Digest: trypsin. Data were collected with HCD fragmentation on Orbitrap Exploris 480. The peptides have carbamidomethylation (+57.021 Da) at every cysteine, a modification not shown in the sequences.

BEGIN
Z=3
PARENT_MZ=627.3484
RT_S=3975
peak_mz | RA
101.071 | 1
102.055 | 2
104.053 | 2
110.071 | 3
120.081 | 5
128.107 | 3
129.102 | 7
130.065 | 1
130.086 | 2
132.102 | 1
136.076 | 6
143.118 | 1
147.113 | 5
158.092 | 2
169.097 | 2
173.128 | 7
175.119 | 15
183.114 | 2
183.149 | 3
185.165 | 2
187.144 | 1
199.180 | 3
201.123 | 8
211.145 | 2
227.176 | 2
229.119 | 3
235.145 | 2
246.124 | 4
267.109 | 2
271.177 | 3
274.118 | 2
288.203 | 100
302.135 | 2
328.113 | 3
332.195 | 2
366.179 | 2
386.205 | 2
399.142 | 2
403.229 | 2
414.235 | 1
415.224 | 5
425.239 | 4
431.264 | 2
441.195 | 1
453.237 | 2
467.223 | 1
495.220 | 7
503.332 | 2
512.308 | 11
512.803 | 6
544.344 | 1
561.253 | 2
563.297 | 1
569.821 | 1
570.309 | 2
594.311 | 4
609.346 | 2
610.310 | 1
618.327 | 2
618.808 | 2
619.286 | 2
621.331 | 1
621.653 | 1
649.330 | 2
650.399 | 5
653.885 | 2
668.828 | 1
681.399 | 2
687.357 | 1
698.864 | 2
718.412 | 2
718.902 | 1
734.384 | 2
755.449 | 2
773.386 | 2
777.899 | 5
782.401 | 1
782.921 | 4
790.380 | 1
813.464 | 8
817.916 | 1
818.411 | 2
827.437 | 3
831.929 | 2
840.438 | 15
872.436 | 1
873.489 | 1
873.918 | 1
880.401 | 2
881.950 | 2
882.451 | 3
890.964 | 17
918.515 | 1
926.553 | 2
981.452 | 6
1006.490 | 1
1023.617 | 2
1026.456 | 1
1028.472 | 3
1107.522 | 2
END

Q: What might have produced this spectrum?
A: VTDEEIRKVEHLVNAK (99%)

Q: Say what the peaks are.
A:
Imm-E: 102.055
Imm-H: 110.071
y1-H2O: 129.102
y1-NH3: 130.086
y1: 147.113
a2: 173.128
b2-H2O: 183.114
b2: 201.123
y3: 332.195
y4-NH3: 414.235
y4: 431.264
y5: 544.344
p-H2O(3+): 621.331
y6: 681.399
y12(2+): 718.412
b14(2+): 831.929
y15-NH3(2+): 882.451
y15(2+): 890.964

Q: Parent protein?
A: Alanine--tRNA ligase (alaS, A0A7J5JWL5, Bacteroides thetaiotaomicron), residues 603 to 618.